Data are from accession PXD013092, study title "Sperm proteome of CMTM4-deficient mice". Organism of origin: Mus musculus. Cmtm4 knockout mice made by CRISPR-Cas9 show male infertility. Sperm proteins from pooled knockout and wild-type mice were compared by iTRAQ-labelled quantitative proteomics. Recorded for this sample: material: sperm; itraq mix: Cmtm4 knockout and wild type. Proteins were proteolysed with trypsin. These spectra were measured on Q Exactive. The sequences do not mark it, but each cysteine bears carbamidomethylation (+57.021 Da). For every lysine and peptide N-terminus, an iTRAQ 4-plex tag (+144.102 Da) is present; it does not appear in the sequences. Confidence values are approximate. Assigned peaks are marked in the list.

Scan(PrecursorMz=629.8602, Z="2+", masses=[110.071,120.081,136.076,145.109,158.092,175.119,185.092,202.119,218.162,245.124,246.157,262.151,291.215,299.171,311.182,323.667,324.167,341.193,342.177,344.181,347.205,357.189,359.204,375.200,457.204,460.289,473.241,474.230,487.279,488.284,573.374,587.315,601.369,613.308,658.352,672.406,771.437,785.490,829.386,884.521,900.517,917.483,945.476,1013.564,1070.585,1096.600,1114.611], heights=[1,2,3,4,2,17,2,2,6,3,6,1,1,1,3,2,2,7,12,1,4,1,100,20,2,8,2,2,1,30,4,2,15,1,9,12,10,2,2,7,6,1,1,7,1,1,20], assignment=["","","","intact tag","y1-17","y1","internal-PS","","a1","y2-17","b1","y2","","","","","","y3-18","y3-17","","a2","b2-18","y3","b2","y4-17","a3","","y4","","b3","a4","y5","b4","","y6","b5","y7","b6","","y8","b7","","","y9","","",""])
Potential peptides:
1. TELLALDPSR 99%
PTMs: only the fixed ones
Formula: C52[13C]3H95N14[15N]O18
Calculated mass: 1257.7051 Da
Bonds covered: 9 of 9
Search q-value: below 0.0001
Precursor neutral mass: 1257.706 Da
Order not shown by the fragments: none